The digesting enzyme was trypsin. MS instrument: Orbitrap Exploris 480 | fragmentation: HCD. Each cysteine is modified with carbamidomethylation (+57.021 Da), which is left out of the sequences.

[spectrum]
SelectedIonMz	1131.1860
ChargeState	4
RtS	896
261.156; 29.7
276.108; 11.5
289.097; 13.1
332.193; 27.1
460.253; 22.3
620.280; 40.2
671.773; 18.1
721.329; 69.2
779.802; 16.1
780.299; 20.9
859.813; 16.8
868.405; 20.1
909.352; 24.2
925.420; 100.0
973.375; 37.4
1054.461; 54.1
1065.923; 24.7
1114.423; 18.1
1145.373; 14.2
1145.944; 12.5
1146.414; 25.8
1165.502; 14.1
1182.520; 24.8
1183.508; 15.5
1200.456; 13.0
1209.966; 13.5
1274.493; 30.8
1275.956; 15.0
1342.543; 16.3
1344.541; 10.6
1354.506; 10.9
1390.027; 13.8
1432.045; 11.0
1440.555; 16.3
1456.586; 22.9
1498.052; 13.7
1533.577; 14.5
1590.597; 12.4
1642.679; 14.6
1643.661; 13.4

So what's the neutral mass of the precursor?
The value is 4520.715 Da, the product of (m/z − 1.00728) and 4.

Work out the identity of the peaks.
  261.16 y2+
  289.10 int. QC
  332.19 y3+
  460.25 y4+
  620.28 y5+
  671.77 y11++
  721.33 y6+
  779.80 b13++
  780.30 b13++ isotope
  859.81 b14++
  868.41 y7+
  909.35 b15++
  925.42 y8+
  973.38 b16++
  1054.46 y9+
  1065.92 b18++
  1145.37 b9+
  1145.94 b19++
  1165.50 y10-NH3+
  1182.52 y10+
  1209.97 b20++
  1274.49 b21++
  1342.54 y11+
  1354.51 b22++
  1390.03 b23++
  1432.05 b24-NH3++
  1440.56 b24++
  1456.59 y12+
  1498.05 b25++
  1533.58 b26++
  1590.60 b27++
  1642.68 y14+

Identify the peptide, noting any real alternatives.
* CNEDEHCAEKGEVCVQGQCQECATDANCQEGFTCQANK | confident, 99%

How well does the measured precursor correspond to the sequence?
Expected m/z 1131.1869; deviation -0.8 ppm.

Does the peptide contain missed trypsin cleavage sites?
1: after K10.